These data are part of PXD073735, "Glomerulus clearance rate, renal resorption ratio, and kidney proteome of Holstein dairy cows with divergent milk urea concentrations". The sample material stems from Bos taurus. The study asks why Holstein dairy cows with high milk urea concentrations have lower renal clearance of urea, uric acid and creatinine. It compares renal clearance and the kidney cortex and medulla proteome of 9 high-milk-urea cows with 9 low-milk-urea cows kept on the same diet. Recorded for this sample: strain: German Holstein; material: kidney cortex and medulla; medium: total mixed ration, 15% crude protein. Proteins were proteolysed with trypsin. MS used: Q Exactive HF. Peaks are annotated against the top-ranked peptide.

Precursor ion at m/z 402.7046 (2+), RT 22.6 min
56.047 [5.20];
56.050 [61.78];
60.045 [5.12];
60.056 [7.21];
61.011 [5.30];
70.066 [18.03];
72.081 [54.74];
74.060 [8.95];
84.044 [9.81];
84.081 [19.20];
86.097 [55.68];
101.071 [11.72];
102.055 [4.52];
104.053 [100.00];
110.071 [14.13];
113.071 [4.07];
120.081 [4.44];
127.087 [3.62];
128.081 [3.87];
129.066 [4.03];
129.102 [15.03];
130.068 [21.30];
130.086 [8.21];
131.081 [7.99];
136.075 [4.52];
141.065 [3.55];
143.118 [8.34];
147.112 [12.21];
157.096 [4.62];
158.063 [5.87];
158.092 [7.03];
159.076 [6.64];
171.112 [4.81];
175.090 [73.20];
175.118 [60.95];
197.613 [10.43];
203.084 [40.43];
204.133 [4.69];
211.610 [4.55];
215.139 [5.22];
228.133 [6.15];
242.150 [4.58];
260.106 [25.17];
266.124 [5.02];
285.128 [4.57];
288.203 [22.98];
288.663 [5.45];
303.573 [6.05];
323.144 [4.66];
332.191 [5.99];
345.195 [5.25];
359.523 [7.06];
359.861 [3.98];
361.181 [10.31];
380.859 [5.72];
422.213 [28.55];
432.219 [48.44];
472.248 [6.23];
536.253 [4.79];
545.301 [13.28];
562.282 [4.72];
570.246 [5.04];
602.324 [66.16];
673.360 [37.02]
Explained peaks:
- 104.053: immonium M
- 175.090: a2
- 602.324: y6
- 175.118: y1
- 86.097: immonium L/I
- 432.219: y4
- 203.084: b2
- 673.360: y7
- 260.106: b3
- 545.301: y5
- 101.071: internal-AG-CO
- 361.181: y3
- 143.118: internal-GL-CO
- 158.092: y1-NH3
- 171.112: internal-GL
- 242.150: internal-AGL
- 129.066: internal-AG
Putative peptide: MAGLAADR (99%)
Formula: C32H57N11O11S; Calculated mass: 803.3960 Da; Bonds covered: 6 of 7; Measured neutral mass: 803.395 Da; Order taken from the database: A6-D7